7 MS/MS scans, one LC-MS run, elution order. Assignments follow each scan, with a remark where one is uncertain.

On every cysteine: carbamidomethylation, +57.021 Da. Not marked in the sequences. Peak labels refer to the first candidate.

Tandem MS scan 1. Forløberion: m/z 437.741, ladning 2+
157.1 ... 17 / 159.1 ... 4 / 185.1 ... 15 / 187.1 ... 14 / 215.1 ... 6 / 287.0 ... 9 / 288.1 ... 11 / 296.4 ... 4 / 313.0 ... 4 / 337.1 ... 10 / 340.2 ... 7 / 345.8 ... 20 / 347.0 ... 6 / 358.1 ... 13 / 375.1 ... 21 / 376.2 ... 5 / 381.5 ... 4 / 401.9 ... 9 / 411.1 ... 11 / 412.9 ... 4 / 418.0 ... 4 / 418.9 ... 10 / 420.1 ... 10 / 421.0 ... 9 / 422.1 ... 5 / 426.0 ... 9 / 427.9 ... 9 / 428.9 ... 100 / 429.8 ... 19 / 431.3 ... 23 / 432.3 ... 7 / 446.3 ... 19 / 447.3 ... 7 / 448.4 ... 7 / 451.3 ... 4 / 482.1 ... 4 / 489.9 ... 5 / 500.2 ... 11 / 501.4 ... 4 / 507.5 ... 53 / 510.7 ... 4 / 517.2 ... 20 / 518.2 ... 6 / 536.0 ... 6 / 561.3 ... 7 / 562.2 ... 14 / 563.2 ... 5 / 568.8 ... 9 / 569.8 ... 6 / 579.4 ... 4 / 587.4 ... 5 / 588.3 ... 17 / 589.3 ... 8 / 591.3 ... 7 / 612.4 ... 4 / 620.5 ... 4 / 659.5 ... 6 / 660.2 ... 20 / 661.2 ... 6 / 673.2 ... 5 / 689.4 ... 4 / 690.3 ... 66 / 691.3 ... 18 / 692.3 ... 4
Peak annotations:
288.1	y2
375.1	y3
446.3	y4
517.2	y5
588.3	y6
287.0	b4
358.1	b5
500.2	b7
157.1	y1-H2O
340.2	b5-H2O
411.1	b6-H2O
482.1	b7-H2O
428.9	precursor-H2O++
376.2	y3 isotope
447.3	y4 isotope
518.2	y5 isotope
589.3	y6 isotope
Possible peptides: {"GSAAAAASLR": 0.90}

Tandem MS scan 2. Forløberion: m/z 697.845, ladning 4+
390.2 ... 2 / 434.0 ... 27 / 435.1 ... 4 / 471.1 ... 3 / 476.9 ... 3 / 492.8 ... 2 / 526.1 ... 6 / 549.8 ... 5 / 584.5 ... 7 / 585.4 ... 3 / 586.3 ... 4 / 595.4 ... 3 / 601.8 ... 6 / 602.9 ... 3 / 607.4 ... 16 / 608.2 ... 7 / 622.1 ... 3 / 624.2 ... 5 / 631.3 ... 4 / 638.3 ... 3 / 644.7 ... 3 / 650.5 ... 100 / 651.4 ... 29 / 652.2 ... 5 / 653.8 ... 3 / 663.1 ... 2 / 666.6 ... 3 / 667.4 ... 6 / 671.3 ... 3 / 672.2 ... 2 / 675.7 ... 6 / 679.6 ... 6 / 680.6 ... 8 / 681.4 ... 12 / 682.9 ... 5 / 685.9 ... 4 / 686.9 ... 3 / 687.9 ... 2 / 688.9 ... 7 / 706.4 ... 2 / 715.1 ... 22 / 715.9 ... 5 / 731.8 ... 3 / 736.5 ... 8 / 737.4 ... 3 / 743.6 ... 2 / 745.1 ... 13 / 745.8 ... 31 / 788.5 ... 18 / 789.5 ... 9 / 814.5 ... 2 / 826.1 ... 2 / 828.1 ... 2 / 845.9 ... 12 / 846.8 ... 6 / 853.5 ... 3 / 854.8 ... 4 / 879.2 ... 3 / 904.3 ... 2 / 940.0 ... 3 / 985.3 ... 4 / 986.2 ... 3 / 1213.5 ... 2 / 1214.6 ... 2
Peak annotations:
650.5	y11++
434.0	y11+++
715.1	y12++
788.5	y13++
845.9	y14++
1213.5	b10
607.4	b10++
680.6	b11++
745.1	b12++
736.5	b12-H2O++
Possible peptides: {"IDDHYVLELDFEPFNESVPRPTR": 0.90}

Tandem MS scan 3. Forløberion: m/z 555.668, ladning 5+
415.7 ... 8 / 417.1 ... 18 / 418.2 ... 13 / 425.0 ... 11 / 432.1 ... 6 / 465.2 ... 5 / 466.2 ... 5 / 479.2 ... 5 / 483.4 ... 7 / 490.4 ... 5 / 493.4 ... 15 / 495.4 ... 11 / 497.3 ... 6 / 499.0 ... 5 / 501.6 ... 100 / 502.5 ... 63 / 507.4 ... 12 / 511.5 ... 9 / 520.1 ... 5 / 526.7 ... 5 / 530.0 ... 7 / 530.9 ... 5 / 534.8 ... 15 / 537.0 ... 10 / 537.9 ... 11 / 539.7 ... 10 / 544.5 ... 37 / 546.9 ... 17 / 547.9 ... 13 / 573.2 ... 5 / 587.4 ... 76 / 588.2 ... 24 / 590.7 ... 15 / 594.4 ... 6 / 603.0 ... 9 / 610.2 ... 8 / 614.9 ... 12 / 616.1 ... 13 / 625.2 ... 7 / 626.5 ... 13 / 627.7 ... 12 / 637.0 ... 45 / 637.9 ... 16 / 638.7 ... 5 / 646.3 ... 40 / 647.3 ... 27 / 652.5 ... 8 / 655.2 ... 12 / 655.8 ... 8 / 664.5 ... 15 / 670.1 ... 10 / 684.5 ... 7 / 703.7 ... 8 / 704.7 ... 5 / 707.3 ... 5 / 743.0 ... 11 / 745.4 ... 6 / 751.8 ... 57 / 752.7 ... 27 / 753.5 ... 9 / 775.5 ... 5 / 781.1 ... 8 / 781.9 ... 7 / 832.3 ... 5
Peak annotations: no assignments
Possible peptides: no confident match

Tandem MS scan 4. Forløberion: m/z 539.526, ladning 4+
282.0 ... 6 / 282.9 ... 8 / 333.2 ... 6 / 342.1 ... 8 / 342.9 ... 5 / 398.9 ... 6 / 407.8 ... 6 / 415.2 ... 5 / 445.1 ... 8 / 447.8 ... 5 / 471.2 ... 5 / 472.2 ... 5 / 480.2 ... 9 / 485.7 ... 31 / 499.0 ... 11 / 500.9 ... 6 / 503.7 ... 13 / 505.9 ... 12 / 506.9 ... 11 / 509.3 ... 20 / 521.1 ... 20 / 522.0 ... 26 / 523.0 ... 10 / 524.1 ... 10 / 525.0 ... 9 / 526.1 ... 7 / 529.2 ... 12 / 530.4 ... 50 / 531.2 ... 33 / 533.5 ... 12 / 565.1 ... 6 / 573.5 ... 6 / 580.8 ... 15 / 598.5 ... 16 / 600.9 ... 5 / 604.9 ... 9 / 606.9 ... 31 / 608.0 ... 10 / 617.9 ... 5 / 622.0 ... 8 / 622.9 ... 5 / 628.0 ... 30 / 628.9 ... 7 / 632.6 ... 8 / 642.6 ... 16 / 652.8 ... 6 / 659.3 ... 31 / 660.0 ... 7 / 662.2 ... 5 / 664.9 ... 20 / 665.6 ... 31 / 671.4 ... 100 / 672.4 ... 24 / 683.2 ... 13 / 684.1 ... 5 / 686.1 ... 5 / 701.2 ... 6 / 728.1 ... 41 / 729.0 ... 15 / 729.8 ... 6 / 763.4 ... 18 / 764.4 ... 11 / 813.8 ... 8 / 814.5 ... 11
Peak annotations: no assignments
Possible peptides: not identified

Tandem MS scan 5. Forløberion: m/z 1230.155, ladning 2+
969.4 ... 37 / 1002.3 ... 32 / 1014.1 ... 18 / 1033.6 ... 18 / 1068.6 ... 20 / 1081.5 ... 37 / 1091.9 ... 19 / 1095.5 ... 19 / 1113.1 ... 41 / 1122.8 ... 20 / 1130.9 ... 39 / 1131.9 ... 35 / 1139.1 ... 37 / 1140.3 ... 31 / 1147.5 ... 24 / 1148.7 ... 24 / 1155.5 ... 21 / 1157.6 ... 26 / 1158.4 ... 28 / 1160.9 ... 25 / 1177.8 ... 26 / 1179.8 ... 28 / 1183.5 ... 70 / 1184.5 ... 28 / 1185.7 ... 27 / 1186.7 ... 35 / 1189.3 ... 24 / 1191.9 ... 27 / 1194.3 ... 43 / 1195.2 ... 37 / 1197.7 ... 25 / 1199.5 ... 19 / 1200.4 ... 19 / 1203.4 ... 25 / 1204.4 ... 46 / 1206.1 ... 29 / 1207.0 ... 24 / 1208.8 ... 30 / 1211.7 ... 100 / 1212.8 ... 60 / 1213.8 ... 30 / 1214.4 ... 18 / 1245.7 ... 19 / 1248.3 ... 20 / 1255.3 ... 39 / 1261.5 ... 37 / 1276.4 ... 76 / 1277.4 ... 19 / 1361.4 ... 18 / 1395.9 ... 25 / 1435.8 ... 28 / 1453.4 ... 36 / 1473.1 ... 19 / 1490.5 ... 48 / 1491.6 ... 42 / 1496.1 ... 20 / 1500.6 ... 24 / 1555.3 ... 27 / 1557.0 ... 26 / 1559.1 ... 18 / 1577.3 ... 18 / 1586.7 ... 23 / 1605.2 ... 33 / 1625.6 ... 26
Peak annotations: no assignments
Possible peptides: no reliable match

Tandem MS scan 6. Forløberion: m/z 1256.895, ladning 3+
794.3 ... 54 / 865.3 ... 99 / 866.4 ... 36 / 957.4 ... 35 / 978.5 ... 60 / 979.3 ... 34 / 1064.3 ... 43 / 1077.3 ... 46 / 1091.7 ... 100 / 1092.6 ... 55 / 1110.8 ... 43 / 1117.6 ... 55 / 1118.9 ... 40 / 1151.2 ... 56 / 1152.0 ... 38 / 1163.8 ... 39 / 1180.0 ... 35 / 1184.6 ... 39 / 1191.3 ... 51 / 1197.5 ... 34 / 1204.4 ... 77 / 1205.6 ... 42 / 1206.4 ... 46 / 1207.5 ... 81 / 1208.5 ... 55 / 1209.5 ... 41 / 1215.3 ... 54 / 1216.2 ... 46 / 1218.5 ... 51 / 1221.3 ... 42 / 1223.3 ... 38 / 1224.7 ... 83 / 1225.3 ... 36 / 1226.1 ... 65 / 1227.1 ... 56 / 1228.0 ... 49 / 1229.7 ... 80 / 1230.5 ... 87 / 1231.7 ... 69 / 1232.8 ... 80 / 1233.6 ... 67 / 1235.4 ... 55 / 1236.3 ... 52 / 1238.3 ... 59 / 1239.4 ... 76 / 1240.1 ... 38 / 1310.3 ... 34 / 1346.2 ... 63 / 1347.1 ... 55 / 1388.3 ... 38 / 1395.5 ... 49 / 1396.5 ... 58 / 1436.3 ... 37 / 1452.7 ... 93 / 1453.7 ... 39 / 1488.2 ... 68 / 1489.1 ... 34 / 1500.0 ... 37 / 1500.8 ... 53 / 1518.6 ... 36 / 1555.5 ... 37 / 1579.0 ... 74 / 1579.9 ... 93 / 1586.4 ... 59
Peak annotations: no assignments
Possible peptides: no peptide assigned

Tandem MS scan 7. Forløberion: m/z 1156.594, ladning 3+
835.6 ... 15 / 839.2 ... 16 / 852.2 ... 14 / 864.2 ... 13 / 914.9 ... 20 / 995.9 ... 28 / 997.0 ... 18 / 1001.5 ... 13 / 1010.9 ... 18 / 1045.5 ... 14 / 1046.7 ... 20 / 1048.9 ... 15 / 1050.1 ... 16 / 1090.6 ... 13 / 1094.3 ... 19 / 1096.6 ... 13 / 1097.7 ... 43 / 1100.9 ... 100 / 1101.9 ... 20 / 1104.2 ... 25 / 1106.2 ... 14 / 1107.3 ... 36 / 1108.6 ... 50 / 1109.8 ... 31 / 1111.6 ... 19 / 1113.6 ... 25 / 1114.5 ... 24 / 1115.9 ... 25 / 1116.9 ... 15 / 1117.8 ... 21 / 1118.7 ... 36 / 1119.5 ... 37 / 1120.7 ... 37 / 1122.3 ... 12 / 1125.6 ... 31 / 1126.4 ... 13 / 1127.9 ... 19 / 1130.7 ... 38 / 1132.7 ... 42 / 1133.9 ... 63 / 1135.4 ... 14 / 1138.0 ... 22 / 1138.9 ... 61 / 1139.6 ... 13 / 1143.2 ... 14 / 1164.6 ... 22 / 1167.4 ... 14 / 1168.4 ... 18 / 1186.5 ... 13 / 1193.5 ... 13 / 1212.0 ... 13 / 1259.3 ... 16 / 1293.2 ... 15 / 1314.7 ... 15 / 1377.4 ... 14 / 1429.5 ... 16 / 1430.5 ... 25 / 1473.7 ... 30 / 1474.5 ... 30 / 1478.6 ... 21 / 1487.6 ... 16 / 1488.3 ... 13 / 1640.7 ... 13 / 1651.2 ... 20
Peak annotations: no assignments
Possible peptides: no reliable match

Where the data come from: Protease for the digest: trypsin. Fragmented using CID. Expect fragment mass errors of up to 0.5 m/z.